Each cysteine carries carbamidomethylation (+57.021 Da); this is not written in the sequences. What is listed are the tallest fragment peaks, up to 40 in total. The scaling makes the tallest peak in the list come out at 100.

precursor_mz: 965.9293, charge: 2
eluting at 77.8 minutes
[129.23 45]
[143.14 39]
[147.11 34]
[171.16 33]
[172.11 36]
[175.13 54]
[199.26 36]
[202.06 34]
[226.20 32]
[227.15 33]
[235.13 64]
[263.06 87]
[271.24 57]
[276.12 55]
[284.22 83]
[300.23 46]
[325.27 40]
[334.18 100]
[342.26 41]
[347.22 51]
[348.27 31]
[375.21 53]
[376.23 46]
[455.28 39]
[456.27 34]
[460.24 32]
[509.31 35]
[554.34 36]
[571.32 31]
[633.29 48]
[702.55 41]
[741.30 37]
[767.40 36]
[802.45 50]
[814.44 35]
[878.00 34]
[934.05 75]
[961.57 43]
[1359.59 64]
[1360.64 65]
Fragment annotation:
175.13 → y1
741.30 → y5
263.06 → b2
334.18 → b3
633.29 → b6
235.13 → a2
Proposed sequence: DFALDALCFHYQQM[Oxidation]R
Confidence: 0.90
Monoisotopic mass: 1929.8502 Da; Matched intensity: 21%; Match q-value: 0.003

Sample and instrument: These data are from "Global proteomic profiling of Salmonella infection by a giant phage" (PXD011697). In terms of species, the sample is from Salmonella phage SPN3US. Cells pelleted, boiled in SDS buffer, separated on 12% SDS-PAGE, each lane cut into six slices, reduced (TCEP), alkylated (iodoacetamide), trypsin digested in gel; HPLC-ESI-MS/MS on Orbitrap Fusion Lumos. Experimental condition: material: cells; medium: M9CA medium with glucose. Proteins were subjected to digestion with trypsin. Note that the instrument was Orbitrap Fusion Lumos. Fragments were measured at unit resolution, so match them within 0.5 m/z.